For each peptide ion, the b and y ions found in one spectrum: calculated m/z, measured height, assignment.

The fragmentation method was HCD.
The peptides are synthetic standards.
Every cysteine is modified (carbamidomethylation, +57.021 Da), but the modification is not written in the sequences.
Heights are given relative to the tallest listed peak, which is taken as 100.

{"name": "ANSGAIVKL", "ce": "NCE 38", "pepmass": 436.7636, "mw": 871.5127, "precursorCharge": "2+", "data": {"132.102": [13.5, "y(1)+"],"186.087": [43.7, "b(2)+"],"236.678": [1.2, "y(4)++"],"260.197": [100.0, "y(2)+"],"273.119": [4.4, "b(3)+"],"330.141": [16.1, "b(4)+"],"359.265": [34.2, "y(3)+"],"401.178": [2.9, "b(5)+"],"472.349": [9.1, "y(4)+"],"543.386": [5.1, "y(5)+"],"600.408": [5.8, "y(6)+"],"687.440": [7.5, "y(7)+"],"801.483": [1.2, "y(8)+"]}}

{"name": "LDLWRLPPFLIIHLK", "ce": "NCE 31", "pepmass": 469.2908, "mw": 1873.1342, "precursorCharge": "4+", "data": {"147.113": [27.6, "y(1)+"],"229.118": [35.6, "b(2)+"],"260.197": [24.3, "y(2)+"],"312.216": [20.1, "y(5)++"],"342.695": [17.5, "b(5)++"],"368.758": [15.0, "y(6)++"],"397.256": [51.4, "y(3)+"],"399.237": [40.5, "b(6)++"],"447.763": [26.5, "b(7)++"],"490.818": [23.3, "y(8)++"],"496.290": [19.4, "b(8)++"],"510.340": [89.3, "y(4)+"],"539.345": [33.3, "y(9)++"],"623.424": [100.0, "y(5)+"],"684.383": [74.5, "b(5)+"],"736.508": [82.9, "y(6)+"],"766.977": [19.3, "y(12)++"],"797.467": [30.9, "b(6)+"],"883.576": [33.3, "y(7)+"],"980.629": [37.7, "y(8)+"],"1138.641": [17.7, "b(9)+"]}}

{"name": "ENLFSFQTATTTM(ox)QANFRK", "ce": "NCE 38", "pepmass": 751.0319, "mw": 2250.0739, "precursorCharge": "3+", "data": {"147.113": [34.9, "y(1)+"],"244.093": [100.0, "b(2)+"],"357.177": [28.8, "b(3)+"],"450.282": [7.3, "y(3)+"],"564.325": [8.2, "y(4)+"],"591.277": [18.3, "b(5)+"],"635.362": [20.7, "y(5)+"],"642.822": [5.0, "y(11)++"],"763.421": [31.5, "y(6)+"],"1011.504": [10.1, "y(8)+"],"1112.552": [17.4, "y(9)+"],"1213.599": [15.8, "y(10)+"],"1284.636": [8.5, "y(11)+"]}}

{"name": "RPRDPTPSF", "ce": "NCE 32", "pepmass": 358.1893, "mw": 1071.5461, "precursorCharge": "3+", "data": {"166.086": [59.3, "y(1)+"],"205.635": [4.1, "b(3)++"],"253.118": [1.8, "y(2)+"],"254.161": [5.1, "b(2)+"],"263.148": [100.0, "b(4)++"],"311.675": [10.5, "b(5)++"],"350.171": [1.3, "y(3)+"],"362.198": [58.7, "b(6)++"],"410.262": [2.6, "b(3)+"],"410.725": [6.6, "b(7)++"],"454.241": [17.9, "b(8)++"],"525.289": [9.8, "b(4)+"],"820.442": [2.2, "b(7)+"]}}

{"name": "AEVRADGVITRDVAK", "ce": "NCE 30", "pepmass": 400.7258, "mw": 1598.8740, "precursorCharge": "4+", "data": {"147.113": [46.6, "y(1)+"],"201.087": [22.2, "b(2)+"],"218.150": [16.2, "y(2)+"],"228.632": [0.8, "b(4)++"],"317.218": [15.3, "y(3)+"],"345.201": [7.0, "y(6)++"],"401.743": [21.7, "y(7)++"],"432.245": [2.3, "y(4)+"],"434.249": [9.6, "y(12)+++"],"451.277": [1.9, "y(8)++"],"456.251": [2.1, "b(9)++"],"456.257": [2.1, "b(4)+"],"467.272": [100.0, "y(13)+++"],"479.788": [11.7, "y(9)++"],"510.286": [63.3, "y(14)+++"],"537.301": [3.2, "y(10)++"],"572.820": [3.9, "y(11)++"],"588.346": [3.7, "y(5)+"],"642.339": [13.5, "b(12)++"],"689.394": [16.2, "y(6)+"],"691.873": [30.0, "b(13)++"],"699.342": [8.9, "b(7)+"],"802.478": [11.1, "y(7)+"]}}

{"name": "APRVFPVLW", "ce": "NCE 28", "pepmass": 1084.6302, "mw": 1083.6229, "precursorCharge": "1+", "data": {"318.181": [19.2, "y(2)+"],"325.198": [25.0, "b(3)+"],"424.267": [12.6, "b(4)+"],"514.302": [72.8, "y(4)+"],"571.335": [39.1, "b(5)+"],"661.371": [28.3, "y(5)+"],"767.456": [15.7, "b(7)+"],"880.540": [100.0, "b(8)+"],"916.540": [58.3, "y(7)+"]}}

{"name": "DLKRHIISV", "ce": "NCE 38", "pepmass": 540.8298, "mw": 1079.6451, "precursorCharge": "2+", "data": {"118.086": [15.9, "y(1)+"],"205.118": [77.2, "y(2)+"],"229.118": [7.3, "b(2)+"],"318.202": [6.7, "y(3)+"],"325.690": [36.1, "b(5)++"],"357.213": [1.2, "b(3)+"],"382.232": [100.0, "b(6)++"],"438.774": [33.3, "b(7)++"],"482.290": [11.5, "b(8)++"],"483.316": [6.0, "y(8)++"],"513.314": [32.5, "b(4)+"],"568.345": [2.8, "y(5)+"],"650.373": [77.7, "b(5)+"],"724.446": [18.4, "y(6)+"],"763.457": [75.7, "b(6)+"],"852.541": [21.2, "y(7)+"],"876.541": [15.0, "b(7)+"],"963.573": [1.4, "b(8)+"]}}

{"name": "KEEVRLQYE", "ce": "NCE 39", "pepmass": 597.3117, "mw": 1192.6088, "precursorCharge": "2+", "data": {"148.060": [19.9, "y(1)+"],"258.145": [6.7, "b(2)+"],"311.124": [19.2, "y(2)+"],"321.682": [3.2, "b(5)++"],"378.224": [3.6, "b(6)++"],"387.187": [3.6, "b(3)+"],"439.182": [2.1, "y(3)+"],"442.253": [6.1, "b(7)++"],"486.256": [3.4, "b(4)+"],"523.785": [1.3, "b(8)++"],"642.357": [9.9, "b(5)+"],"708.367": [14.1, "y(5)+"],"807.436": [55.5, "y(6)+"],"883.500": [13.2, "b(7)+"],"936.479": [85.6, "y(7)+"],"1046.563": [1.1, "b(8)+"],"1065.521": [100.0, "y(8)+"]}}

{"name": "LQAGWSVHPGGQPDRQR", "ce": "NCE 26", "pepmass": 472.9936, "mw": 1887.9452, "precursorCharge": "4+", "data": {"175.119": [1.6, "y(1)+"],"230.143": [3.2, "y(3)++"],"242.150": [26.5, "b(2)+"],"303.178": [0.6, "y(2)+"],"313.187": [3.0, "b(3)+"],"337.509": [4.3, "y(9)+++"],"383.195": [8.1, "y(10)+++"],"416.218": [2.3, "y(11)+++"],"440.227": [10.7, "b(8)++"],"445.229": [18.5, "y(12)+++"],"457.234": [3.4, "y(8)++"],"459.279": [2.1, "y(3)+"],"505.760": [67.5, "y(9)++"],"507.255": [18.6, "y(13)+++"],"526.262": [28.3, "y(14)+++"],"549.941": [100.0, "y(15)+++"],"574.289": [38.8, "y(10)++"],"592.628": [2.9, "y(16)+++"],"623.824": [21.2, "y(11)++"],"658.331": [2.2, "b(13)++"],"667.340": [41.9, "y(12)++"],"760.379": [8.2, "y(13)++"],"788.890": [6.0, "y(14)++"],"824.409": [1.6, "y(15)++"]}}